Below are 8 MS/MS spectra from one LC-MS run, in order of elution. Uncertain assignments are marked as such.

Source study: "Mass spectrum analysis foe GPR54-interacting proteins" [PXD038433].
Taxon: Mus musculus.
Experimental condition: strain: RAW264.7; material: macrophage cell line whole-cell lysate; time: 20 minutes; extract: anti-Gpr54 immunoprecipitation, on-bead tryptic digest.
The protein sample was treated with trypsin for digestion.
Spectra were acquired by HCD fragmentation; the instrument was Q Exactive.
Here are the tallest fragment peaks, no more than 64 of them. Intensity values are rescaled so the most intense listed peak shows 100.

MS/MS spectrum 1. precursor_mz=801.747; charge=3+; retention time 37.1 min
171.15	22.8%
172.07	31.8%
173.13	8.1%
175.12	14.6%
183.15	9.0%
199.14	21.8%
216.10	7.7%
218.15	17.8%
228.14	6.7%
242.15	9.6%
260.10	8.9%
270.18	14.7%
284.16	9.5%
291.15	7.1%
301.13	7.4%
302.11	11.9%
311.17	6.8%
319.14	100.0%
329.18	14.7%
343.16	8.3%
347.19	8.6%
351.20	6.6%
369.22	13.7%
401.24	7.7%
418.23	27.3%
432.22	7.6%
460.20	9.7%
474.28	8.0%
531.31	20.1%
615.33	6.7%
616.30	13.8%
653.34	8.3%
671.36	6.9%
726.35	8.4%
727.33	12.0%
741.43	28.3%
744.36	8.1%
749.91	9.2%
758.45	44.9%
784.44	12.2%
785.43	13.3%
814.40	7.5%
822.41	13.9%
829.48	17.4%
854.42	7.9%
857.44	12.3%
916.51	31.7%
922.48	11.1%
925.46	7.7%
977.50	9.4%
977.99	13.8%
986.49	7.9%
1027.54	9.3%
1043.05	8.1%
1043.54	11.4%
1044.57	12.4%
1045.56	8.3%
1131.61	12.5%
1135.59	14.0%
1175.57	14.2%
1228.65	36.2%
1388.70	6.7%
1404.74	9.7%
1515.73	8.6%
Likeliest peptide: NGFIQSLKD(cam)DPSQSANLLAEAK, 0.35; alternatively NGFIQSLKDD(cam)PSQSANLLAEAK, 0.35
Localization is not certain.
Assigned peaks (first sequence):
* 218.15 = y2
* 347.19 = y3
* 418.23 = y4
* 531.31 = y5
* 758.45 = y7
* 829.48 = y8
* 916.51 = y9
* 1044.57 = y10
* 1131.61 = y11
* 1228.65 = y12
* 1515.73 = y14
* 822.41 = y15^2
* 922.48 = y17^2
* 986.49 = y18^2
* 1043.05 = y19^2
* 172.07 = b2
* 319.14 = b3
* 432.22 = b4
* 1175.57 = b10
* 744.36 = b13^2
* 329.18 = y3-18
* 1027.54 = y10-17
* 977.50 = y18-18^2
* 977.99 = y18-17^2
* 301.13 = b3-18
* 302.11 = b3-17
* 814.40 = b15-18^2
* 291.15 = a3
* 216.10 = internal QS
* 228.14 = internal NL
* 242.15 = internal IQ

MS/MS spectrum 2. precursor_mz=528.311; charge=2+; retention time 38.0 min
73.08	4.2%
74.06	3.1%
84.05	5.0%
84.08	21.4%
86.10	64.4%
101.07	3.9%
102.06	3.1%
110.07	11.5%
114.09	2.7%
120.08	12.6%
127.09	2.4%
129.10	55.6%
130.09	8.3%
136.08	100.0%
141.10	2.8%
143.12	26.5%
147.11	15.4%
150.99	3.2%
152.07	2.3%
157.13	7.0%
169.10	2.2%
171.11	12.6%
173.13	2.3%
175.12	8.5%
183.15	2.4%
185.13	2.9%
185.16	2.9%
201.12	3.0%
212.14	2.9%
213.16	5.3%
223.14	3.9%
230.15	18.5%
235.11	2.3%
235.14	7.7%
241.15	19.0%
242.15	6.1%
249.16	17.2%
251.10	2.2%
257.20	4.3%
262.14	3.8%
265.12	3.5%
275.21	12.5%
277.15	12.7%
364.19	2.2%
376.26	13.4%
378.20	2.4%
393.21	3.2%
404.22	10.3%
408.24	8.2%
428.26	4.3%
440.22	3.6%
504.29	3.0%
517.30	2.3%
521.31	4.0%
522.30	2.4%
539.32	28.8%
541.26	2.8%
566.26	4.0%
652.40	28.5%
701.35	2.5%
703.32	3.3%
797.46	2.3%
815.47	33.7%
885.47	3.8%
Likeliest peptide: (fo)-IVYLYTKK, 0.85
Mods: formylation on the N-terminus | Elemental formula: C52H82N10O13 | From protein: Large ribosomal subunit protein eL34 (Rpl34, Q9D1R9) | Protein positions: 30-37
Assigned peaks:
* 147.11 = y1
* 275.21 = y2
* 376.26 = y3
* 539.32 = y4
* 652.40 = y5
* 815.47 = y6
* 408.24 = y6^2
* 241.15 = b2
* 404.22 = b3
* 517.30 = b4
* 129.10 = y1-18
* 130.09 = y1-17
* 257.20 = y2-18
* 521.31 = y4-18
* 522.30 = y4-17
* 797.46 = y6-18
* 223.14 = b2-18
* 114.09 = a1
* 213.16 = a2
* 212.14 = internal TK-18
* 230.15 = internal TK
* 249.16 = internal YL-28
* 265.12 = internal YT
* 277.15 = internal YL
* 378.20 = internal LYT
* 393.21 = internal YTK
* 440.22 = internal YLY
* 541.26 = internal YLYT
* 74.06 = T immonium
* 84.08 = K-17 immonium
* 86.10 = L/I immonium
* 136.08 = Y immonium

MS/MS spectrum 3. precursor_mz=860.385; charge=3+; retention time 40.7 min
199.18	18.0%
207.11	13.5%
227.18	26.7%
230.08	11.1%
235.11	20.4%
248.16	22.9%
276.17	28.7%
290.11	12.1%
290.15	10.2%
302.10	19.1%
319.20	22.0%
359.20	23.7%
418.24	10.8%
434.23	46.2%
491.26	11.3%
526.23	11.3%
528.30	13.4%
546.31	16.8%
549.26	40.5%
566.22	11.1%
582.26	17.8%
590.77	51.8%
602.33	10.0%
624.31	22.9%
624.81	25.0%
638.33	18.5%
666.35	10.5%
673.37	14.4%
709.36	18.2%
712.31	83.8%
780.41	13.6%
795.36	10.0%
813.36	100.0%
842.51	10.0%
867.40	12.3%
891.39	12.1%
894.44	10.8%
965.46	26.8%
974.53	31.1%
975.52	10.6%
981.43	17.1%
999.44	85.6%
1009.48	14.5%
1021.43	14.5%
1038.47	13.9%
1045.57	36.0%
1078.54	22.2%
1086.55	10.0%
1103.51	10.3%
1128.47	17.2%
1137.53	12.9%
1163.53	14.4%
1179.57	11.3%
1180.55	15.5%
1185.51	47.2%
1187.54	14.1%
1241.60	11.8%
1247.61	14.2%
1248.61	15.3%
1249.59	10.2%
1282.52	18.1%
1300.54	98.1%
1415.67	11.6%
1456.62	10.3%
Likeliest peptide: (carb)-VFKQYANDNGVDGEWTYDDATK, 0.85
Mods: carbamylation on the N-terminus | Elemental formula: C113H159N29O41 | From protein: Immunoglobulin G-binding protein G (spg, P06654) | Protein positions: 255-276
Assigned peaks:
* 248.16 = y2
* 319.20 = y3
* 434.23 = y4
* 549.26 = y5
* 712.31 = y6
* 813.36 = y7
* 999.44 = y8
* 1128.47 = y9
* 1185.51 = y10
* 1300.54 = y11
* 1456.62 = y13
* 290.15 = b2
* 418.24 = b3
* 546.31 = b4
* 709.36 = b5
* 780.41 = b6
* 894.44 = b7
* 1009.48 = b8
* 1180.55 = b10
* 590.77 = b10^2
* 795.36 = y7-18
* 981.43 = y8-18
* 1282.52 = y11-18
* 528.30 = b4-18
* 1163.53 = b10-17
* 582.26 = b10-17^2
* 207.11 = internal YA-28
* 230.08 = internal ND
* 235.11 = internal YA
* 276.17 = internal FK
* 302.10 = internal DGE
* 491.26 = internal KQYA

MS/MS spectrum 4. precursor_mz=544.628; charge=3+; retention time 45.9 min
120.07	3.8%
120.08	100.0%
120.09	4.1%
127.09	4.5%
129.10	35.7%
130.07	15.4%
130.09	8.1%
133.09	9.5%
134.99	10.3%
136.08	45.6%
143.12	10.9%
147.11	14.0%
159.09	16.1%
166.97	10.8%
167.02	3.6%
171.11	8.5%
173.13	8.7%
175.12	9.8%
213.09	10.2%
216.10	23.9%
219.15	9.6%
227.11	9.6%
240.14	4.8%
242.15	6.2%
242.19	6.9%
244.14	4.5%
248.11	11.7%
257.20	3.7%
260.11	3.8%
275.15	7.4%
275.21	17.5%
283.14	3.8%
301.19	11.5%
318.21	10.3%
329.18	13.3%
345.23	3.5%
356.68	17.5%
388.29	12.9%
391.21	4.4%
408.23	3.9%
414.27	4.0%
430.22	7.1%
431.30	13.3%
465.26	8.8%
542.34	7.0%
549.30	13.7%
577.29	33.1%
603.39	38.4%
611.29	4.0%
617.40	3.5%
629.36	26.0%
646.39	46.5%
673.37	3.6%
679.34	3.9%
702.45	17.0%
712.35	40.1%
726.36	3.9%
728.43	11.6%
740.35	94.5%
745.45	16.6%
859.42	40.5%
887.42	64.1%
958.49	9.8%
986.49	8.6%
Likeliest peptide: SRFWYFVSQLK(carb)K, 0.90
Mods: carbamylation on K11 | Elemental formula: C79H114N20O18 | From protein: Large ribosomal subunit protein eL20 (Rpl18a, P62717) | Protein positions: 42-53
Assigned peaks:
* 147.11 = y1
* 318.21 = y2
* 431.30 = y3
* 646.39 = y5
* 745.45 = y6
* 244.14 = b2
* 391.21 = b3
* 577.29 = b4
* 740.35 = b5
* 887.42 = b6
* 986.49 = b7
* 129.10 = y1-18
* 130.09 = y1-17
* 301.19 = y2-17
* 414.27 = y3-17
* 629.36 = y5-17
* 728.43 = y6-17
* 227.11 = b2-17
* 549.30 = a4
* 712.35 = a5
* 859.42 = a6
* 958.49 = a7
* 216.10 = internal SQ
* 242.15 = internal QL
* 329.18 = internal SQL
* 120.08 = F immonium
* 136.08 = Y immonium
* 159.09 = W immonium

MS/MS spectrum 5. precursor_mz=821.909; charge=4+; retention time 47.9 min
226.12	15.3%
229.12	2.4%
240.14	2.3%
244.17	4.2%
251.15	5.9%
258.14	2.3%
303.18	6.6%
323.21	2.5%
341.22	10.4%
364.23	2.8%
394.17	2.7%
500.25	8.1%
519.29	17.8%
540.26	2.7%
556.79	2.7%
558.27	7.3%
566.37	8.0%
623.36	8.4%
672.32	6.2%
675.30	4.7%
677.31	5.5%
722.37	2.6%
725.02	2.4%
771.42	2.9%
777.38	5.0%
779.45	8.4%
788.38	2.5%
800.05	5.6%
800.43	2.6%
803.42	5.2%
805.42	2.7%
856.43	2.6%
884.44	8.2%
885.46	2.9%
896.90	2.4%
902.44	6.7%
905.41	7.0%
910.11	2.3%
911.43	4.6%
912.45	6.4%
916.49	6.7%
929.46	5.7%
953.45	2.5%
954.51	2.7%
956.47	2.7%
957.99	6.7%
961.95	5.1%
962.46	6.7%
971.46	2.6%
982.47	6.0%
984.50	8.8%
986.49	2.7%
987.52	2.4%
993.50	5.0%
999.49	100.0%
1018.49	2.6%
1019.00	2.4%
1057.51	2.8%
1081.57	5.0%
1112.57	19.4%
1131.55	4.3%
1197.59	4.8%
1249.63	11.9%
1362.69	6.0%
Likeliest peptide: AD(-h2o)NKFNKEQQNAFYEILHLPNLNEEQR, 0.85
Mods: dehydration on D2 | Elemental formula: C145H218N42O46 | From protein: Immunoglobulin G-binding protein A (spa, P38507) | Protein positions: 212-238
Assigned peaks:
* 303.18 = y2
* 675.30 = y5
* 788.38 = y6
* 902.44 = y7
* 999.49 = y8
* 500.25 = y8^2
* 1112.57 = y9
* 556.79 = y9^2
* 1249.63 = y10
* 884.44 = y14^2
* 957.99 = y15^2
* 993.50 = y16^2
* 558.27 = b5
* 672.32 = b6
* 1057.51 = b9
* 905.41 = b15^2
* 961.95 = b16^2
* 1018.49 = b17^2
* 725.02 = b18^3
* 982.47 = y8-17
* 984.50 = y16-18^2
* 394.17 = b4-17
* 540.26 = b5-18
* 911.43 = b8-18
* 677.31 = b12-17^2
* 896.90 = b15-17^2
* 953.45 = b16-17^2
* 240.14 = internal KE-18
* 251.15 = internal LH
* 258.14 = internal KE
* 364.23 = internal ILH
* 962.46 = b16^2 M+1

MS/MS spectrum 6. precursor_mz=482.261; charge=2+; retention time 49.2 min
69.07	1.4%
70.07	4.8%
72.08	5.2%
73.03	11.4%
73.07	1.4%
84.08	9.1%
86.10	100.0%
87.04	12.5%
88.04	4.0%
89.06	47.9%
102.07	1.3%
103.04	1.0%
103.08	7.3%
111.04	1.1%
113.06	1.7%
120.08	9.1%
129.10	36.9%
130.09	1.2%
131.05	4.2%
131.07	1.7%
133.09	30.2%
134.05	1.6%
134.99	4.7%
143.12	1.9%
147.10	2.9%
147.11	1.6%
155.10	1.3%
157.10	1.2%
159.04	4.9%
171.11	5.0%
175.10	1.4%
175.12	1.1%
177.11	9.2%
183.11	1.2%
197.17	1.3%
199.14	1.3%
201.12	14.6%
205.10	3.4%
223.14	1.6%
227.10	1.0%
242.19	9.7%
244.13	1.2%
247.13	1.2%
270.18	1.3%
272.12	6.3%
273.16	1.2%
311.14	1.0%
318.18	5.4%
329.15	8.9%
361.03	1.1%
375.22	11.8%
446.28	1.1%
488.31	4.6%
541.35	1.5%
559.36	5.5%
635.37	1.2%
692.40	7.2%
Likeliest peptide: (carb)-DIGFIKLD, 0.75
Assigned peaks:
* 134.05 = y1
* 247.13 = y2
* 375.22 = y3
* 488.31 = y4
* 635.37 = y5
* 692.40 = y6
* 159.04 = b1
* 272.12 = b2
* 329.15 = b3
* 311.14 = b3-18
* 131.05 = a1
* 244.13 = a2
* 318.18 = internal IGF
* 446.28 = internal GFIK
* 84.08 = K-17 immonium
* 86.10 = L/I immonium
* 88.04 = D immonium
* 120.08 = F immonium

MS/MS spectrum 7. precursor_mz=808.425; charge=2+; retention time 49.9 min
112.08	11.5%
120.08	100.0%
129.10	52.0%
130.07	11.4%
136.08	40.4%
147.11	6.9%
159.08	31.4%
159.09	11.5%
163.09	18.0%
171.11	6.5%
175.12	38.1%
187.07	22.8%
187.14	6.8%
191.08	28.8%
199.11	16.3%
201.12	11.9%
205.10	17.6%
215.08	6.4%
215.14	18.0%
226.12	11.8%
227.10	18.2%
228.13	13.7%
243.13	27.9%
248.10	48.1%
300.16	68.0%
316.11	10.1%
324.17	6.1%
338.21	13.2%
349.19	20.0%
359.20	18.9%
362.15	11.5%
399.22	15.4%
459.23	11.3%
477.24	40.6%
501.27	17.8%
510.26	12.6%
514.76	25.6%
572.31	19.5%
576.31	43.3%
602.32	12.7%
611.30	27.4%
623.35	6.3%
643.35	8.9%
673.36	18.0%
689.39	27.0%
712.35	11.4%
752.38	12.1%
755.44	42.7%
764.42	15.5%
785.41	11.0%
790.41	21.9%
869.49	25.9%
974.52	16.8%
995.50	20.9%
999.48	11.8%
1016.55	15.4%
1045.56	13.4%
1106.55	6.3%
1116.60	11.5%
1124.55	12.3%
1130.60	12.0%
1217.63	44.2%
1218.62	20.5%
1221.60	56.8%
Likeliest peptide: (fo)-TIGVSNFNPLQIER, 0.85
Mods: formylation on the N-terminus | Elemental formula: C71H114N20O23 | From protein: Aldo-keto reductase family 1 member B1 (Akr1b1, P45376) | Protein positions: 156-169
Assigned peaks:
* 175.12 = y1
* 755.44 = y6
* 869.49 = y7
* 1016.55 = y8
* 1130.60 = y9
* 1217.63 = y10
* 243.13 = b2
* 300.16 = b3
* 399.22 = b4
* 215.14 = a2
* 120.08 = F immonium

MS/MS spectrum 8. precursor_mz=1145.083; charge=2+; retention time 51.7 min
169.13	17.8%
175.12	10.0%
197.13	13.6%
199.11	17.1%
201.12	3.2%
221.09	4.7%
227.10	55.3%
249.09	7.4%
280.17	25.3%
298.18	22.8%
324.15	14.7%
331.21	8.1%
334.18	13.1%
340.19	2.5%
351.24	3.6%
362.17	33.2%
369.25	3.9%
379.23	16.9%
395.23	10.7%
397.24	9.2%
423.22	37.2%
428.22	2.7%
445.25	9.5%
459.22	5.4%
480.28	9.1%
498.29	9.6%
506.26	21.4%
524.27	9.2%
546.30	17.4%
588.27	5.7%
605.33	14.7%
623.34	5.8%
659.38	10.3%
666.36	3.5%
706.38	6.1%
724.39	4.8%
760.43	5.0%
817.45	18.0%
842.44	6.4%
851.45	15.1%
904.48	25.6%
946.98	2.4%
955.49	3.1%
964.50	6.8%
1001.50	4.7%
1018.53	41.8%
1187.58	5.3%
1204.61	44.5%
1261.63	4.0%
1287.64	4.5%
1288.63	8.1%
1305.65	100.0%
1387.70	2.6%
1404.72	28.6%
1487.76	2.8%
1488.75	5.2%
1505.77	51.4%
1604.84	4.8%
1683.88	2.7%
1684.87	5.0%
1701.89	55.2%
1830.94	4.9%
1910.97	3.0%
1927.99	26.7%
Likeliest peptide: (fo)-GYLPEPVTVTWNSGTLTNGVR, 0.80
Assigned peaks:
* 175.12 = y1
* 331.21 = y3
* 445.25 = y4
* 546.30 = y5
* 659.38 = y6
* 760.43 = y7
* 817.45 = y8
* 904.48 = y9
* 1018.53 = y10
* 1204.61 = y11
* 1305.65 = y12
* 1404.72 = y13
* 1505.77 = y14
* 1604.84 = y15
* 1701.89 = y16
* 851.45 = y16^2
* 1830.94 = y17
* 1927.99 = y18
* 964.50 = y18^2
* 249.09 = b2
* 362.17 = b3
* 459.22 = b4
* 588.27 = b5
* 428.22 = y4-17
* 1001.50 = y10-17
* 1187.58 = y11-17
* 1287.64 = y12-18
* 1288.63 = y12-17
* 1387.70 = y13-17
* 1487.76 = y14-18
* 1488.75 = y14-17
* 1683.88 = y16-18
* 1684.87 = y16-17
* 842.44 = y16-18^2
* 1910.97 = y18-17
* 955.49 = y18-18^2
* 221.09 = a2
* 334.18 = a3
* 169.13 = internal PV-28
* 197.13 = internal PV
* 199.11 = internal PE-28
* 201.12 = internal VT
* 227.10 = internal PE
* 280.17 = internal PVT-18
* 298.18 = internal PVT
* 324.15 = internal PEP
* 340.19 = internal LPE
* 397.24 = internal PVTV
* 423.22 = internal PEPV
* 498.29 = internal PVTVT
* 524.27 = internal PEPVT
* 623.34 = internal PEPVTV